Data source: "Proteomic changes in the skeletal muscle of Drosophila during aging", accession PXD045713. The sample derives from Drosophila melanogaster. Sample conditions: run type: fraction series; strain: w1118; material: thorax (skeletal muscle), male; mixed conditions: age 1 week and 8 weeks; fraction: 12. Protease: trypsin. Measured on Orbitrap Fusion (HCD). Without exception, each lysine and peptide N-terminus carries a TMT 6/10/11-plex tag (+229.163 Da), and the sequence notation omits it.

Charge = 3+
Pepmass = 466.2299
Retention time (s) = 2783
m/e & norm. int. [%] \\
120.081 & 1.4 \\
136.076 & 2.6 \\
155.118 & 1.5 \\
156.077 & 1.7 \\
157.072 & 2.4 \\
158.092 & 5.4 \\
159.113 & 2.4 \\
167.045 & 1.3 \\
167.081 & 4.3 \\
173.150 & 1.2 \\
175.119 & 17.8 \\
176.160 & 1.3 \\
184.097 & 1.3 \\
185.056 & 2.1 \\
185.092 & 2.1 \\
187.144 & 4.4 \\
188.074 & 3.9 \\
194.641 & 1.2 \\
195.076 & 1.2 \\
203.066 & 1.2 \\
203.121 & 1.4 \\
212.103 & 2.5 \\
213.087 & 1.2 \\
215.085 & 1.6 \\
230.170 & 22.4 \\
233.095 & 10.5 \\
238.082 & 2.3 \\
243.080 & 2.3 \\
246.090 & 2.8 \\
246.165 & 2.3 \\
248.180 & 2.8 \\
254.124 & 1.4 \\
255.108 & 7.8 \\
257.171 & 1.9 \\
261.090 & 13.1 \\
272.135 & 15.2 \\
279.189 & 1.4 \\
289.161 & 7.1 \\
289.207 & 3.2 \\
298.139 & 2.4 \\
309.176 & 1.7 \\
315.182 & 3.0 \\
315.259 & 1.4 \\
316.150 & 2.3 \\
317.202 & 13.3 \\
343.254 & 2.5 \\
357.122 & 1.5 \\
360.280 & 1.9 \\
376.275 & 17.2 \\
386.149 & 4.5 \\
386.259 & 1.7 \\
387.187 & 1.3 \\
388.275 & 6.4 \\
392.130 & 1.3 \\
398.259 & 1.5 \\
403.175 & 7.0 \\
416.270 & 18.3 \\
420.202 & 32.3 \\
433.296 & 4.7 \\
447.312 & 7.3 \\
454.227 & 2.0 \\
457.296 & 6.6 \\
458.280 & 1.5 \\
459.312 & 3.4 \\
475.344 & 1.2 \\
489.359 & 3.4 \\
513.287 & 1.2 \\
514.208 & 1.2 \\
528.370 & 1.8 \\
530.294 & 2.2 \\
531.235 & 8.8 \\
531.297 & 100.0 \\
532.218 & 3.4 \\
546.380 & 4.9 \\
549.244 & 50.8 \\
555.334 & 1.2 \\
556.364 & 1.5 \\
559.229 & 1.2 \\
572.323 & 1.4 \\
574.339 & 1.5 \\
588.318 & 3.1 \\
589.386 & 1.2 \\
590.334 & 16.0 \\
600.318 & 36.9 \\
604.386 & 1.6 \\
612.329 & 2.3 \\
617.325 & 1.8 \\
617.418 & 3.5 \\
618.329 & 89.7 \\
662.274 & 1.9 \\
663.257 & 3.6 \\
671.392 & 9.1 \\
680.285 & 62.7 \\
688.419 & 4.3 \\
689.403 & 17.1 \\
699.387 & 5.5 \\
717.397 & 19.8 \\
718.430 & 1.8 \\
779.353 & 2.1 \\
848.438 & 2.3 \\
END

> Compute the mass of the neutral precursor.
Mass (neutral) 1395.668 Da, computed as (m/z − 1.00728) × 3.

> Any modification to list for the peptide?
No modifications to list.

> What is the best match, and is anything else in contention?
SVDSVMEMNR [99%]

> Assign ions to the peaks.
y1-NH3+ 158.09, y1+ 175.12, internal DS-H2O 185.06, internal DS 203.07, intact tag 230.17, internal ME-CO 233.10, internal ME-H2O 243.08, internal MN 246.09, internal ME 261.09, y2-NH3+ 272.14, y2+ 289.16, a1+ 289.21, b1+ 317.20, a2+ 388.28, internal MEM 392.13, b2-H2O+ 398.26, y3-NH3+ 403.18, b2+ 416.27, y3+ 420.20, b3-H2O+ 513.29, y4-H2O+ 531.24, b3+ 531.30, y4-NH3+ 532.22, y4+ 549.24, a4+ 590.33, b4-H2O+ 600.32, b4+ 618.33, y5-H2O+ 662.27, y5-NH3+ 663.26, y5+ 680.29, a5+ 689.40, b5-H2O+ 699.39, b5+ 717.40, y6+ 779.35, b6+ 848.44

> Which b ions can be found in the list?
b1, b2, b3, b4, b5 and b6.

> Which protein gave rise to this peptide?
Disks large 1 tumor suppressor protein (dlg1, P31007), residues 900 to 909.

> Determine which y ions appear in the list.
y1, y2, y3, y4, y5 and y6.